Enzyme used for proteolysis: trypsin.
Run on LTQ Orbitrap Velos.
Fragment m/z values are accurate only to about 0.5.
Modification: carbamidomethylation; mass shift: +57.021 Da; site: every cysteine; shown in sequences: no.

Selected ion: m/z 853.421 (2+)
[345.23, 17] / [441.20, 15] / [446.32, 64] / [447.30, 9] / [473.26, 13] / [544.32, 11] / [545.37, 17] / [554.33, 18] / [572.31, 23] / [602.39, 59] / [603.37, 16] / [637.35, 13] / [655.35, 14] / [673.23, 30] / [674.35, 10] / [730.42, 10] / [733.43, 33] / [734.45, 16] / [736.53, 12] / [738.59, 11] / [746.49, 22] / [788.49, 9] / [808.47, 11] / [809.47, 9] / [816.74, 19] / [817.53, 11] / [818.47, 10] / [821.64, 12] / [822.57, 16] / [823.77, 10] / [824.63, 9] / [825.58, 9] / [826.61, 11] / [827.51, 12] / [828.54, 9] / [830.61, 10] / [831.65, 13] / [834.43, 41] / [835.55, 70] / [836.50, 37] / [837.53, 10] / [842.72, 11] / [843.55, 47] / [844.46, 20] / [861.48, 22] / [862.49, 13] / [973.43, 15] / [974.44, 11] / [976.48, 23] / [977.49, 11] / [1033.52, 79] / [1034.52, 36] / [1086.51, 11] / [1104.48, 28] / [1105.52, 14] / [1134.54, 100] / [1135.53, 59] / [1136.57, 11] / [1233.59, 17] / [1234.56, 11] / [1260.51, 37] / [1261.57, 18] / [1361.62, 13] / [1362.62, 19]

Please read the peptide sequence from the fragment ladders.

Precursor: m/z 853.421; charge: 2+; neutral mass: 1704.827 Da.

The y-ion series, read from the C-terminus, with a start of 19.018 (water plus a proton):
y 345.23: +326.21 = a gap consistent with Y + Y
y 446.32: +101.09 = T
y 545.37: +99.05 = V
y 602.39: +57.02 = G
y 733.43: +131.04 = M
y 861.48: +128.05 = K/Q
y 976.48: +115.00 = D
y 1033.52: +57.04 = G
y 1134.54: +101.02 = T
y 1233.59: +99.05 = V
y 1362.62: +129.03 = E
Gap between the last y ion and the whole peptide (MH+): 343.21 = an open gap

b ladder, read from the N-terminal end, beginning with a proton (1.007):
b 473.26: +472.25 = an open gap
b 572.31: +99.05 = V
b 730.42: +158.11 = a gap that may be A + S, or G + T (this step gives no order)
b 973.43: +243.01 = a gap that may be D + K/Q, or E + N, or G + W, or R + S (this step gives no order)
b 1104.48: +131.05 = M
b 1260.51: +156.03 = a gap that may be R, or G + V (this step gives no order)
b 1361.62: +101.11 = T
What is left from the last b ion to MH+ less water: 326.20 = a gap consistent with Y + Y

Combined: {343.21}EVTGD(K/Q)MGVT{326.21}. These steps give only the mass of each gap.

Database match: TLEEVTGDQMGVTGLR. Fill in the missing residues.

TLE accounts for the 343.21 gap (calc. 343.174).
GLR accounts for the 326.21 gap (calc. 326.207).
The whole peptide comes to 1704.835 Da, against 1704.827 measured.

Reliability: almost certain
Marked peaks:
345.23	y3
446.32	y4
447.30	y4+i
473.26	b4
544.32	a5
545.37	y5
554.33	b5-H2O
572.31	b5
602.39	y6
603.37	y6+i
655.35	b6-H2O
730.42	b7
733.43	y7
734.45	y7+i
746.49	y14(2+)
861.48	y8
862.49	y8+i
973.43	b9
974.44	b9+i
976.48	y9
977.49	y9+i
1033.52	y10
1034.52	y10+i
1086.51	b10-H2O
1104.48	b10
1105.52	b10+i
1134.54	y11
1135.53	y11+i
1233.59	y12
1234.56	y12+i
1260.51	b12
1261.57	b12+i
1361.62	b13
1362.62	y13